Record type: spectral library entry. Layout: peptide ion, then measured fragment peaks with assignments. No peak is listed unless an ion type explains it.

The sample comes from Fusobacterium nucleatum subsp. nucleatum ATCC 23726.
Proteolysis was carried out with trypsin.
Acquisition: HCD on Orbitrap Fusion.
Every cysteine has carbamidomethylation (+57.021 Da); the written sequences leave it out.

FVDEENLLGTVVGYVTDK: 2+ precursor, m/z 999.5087
- [217.082,137] TD internal
- [219.149,663] a2
- [221.092,85] GY internal
- [228.135,82] NL internal
- [244.093,133] EN internal
- [245.077,399] DE internal
- [247.144,245] b2
- [259.093,77] EE internal
- [262.140,272] y2
- [320.161,240] VGY internal
- [341.219,62] NLL internal
- [344.146,85] VDE internal
- [345.178,71] y3-H2O
- [355.126,133] EEN-H2O internal
- [356.109,91] DEE-H2O internal
- [357.177,116] ENL internal
- [362.172,392] b3
- [363.188,688] y3
- [373.136,112] EEN internal
- [374.120,313] DEE internal
- [419.230,109] VVGY internal
- [421.209,75] GYVT internal
- [444.246,78] y4-H2O
- [462.257,562] y4
- [463.219,61] a4
- [488.163,195] DEEN internal
- [491.215,84] b4
- [620.257,147] b5
- [625.320,250] y5
- [682.342,928] y6
- [717.276,84] b6-NH3
- [734.300,85] b6
- [781.411,553] y7
- [830.360,68] b7-NH3
- [847.385,145] b7
- [880.479,224] y8
- [981.527,168] y9
- [1020.538,99] y10-H2O
- [1038.547,999] y10
- [1133.619,72] y11-H2O
- [1151.632,528] y11
- [1264.717,129] y12
- [1378.757,117] y13
Match probability: 99%

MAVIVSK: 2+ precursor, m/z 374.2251
- [84.081,197] K-NH3 immonium
- [86.097,999] L/I immonium
- [101.107,44] K immonium
- [104.053,649] M immonium
- [129.102,478] y1-H2O
- [130.086,261] y1-NH3
- [143.118,130] AV-CO internal
- [147.113,514] y1
- [159.113,34] VS-CO internal
- [171.113,299] AV internal
- [175.090,431] a2
- [185.165,367] VI-CO internal
- [187.108,65] VS internal
- [203.085,202] b2
- [213.160,302] VI internal
- [216.135,152] y2-H2O
- [234.145,710] y2
- [284.197,262] AVI internal
- [300.192,32] y6-NH3++
- [302.153,45] b3
- [315.203,49] y3-H2O
- [333.214,320] y3
- [446.298,120] y4
- [545.366,45] y5
- [616.402,45] y6
Match probability: 99%

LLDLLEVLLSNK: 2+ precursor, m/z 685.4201
- [129.102,149] y1-H2O
- [130.086,62] y1-NH3
- [147.113,96] y1
- [183.113,36] LS-H2O internal
- [199.181,705] a2
- [201.124,361] LS internal
- [227.176,322] b2
- [229.119,298] LD internal
- [243.134,118] LE internal
- [244.129,42] y2-NH3
- [261.156,130] y2
- [324.192,59] b3-H2O
- [331.161,42] y3-NH3
- [342.203,999] b3
- [348.188,380] y3
- [356.218,62] LLE internal
- [427.292,81] a4
- [455.286,204] b4
- [461.272,242] y4
- [471.245,170] DLLE internal
- [568.369,77] b5
- [574.356,168] y5
- [673.425,154] y6
- [784.457,35] y7-H2O
- [796.483,40] b7
- [802.466,180] y7
- [915.549,146] y8
- [1028.634,46] y9
- [1143.658,124] y10
Match probability: 99%

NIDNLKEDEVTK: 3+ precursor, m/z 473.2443
- [129.102,911] y1-H2O
- [130.086,318] y1-NH3
- [147.113,522] y1
- [183.113,334] VT-H2O internal
- [200.140,999] a2
- [201.124,100] VT internal
- [202.082,61] DN-CO internal
- [211.108,59] b2-NH3
- [227.067,63] ED-H2O internal
- [228.135,96] b2
- [229.119,71] ID internal
- [230.077,547] DN internal
- [230.150,209] y2-H2O
- [245.077,128] ED internal
- [248.161,741] y2
- [315.167,59] a3
- [325.151,55] b3-H2O
- [326.135,61] b3-NH3
- [343.162,125] b3
- [347.230,285] y3
- [356.110,61] EDE-H2O internal
- [373.173,57] KED internal
- [374.120,145] EDE internal
- [416.209,69] y7-NH3++
- [424.723,191] y7++
- [458.262,129] y4-H2O
- [476.272,240] y4
- [481.264,118] y8++
- [486.257,57] LKED internal
- [502.215,66] KEDE internal
- [529.773,75] y9-NH3++
- [538.286,161] y9++
- [573.289,71] y5-H2O
- [591.300,282] y5
- [595.799,251] y10++
- [702.332,222] y6-H2O
- [720.342,667] y6
- [848.437,392] y7
- [961.521,86] y8
Match probability: 99%

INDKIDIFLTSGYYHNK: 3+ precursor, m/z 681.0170
- [244.130,290] y2-NH3
- [261.157,558] y2
- [398.216,854] y3
- [561.279,399] y4
- [699.369,673] b6
- [781.365,511] y6
- [812.455,835] b7
- [868.397,823] y7
- [959.521,608] b8
- [969.446,999] y8
- [1082.530,286] y9
Match probability: 98%